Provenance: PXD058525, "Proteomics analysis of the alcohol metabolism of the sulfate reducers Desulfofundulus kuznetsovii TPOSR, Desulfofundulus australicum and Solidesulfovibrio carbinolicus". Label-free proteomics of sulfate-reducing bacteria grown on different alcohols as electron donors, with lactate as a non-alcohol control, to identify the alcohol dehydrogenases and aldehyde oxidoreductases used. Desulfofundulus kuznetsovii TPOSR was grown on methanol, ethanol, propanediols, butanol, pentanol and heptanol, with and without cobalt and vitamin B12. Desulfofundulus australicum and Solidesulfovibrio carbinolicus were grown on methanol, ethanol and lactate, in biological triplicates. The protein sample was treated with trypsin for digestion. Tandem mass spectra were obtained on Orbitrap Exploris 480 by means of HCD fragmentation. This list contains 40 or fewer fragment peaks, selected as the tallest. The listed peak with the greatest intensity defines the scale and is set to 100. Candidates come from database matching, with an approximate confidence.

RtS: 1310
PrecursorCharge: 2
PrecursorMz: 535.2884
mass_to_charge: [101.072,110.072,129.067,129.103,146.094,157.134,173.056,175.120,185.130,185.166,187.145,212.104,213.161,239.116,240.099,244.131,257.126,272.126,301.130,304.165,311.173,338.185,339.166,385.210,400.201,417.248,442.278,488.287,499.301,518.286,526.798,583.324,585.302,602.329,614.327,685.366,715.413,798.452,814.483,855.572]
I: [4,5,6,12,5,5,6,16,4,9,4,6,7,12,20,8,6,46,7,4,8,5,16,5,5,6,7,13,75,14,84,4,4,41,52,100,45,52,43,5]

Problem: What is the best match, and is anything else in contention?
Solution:
1. GDVLADGPGIR: near certain, 99%

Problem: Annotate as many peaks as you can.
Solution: 157.134 = internal-LA-28, 173.056 = b2, 175.120 = y1, 185.130 = internal-LA, 185.166 = internal-VL-28, 212.104 = internal-GPG, 213.161 = internal-VL, 244.131 = a3, 272.126 = b3, 385.210 = b4, 442.278 = y4, 499.301 = y5, 614.327 = y6, 685.366 = y7, 798.452 = y8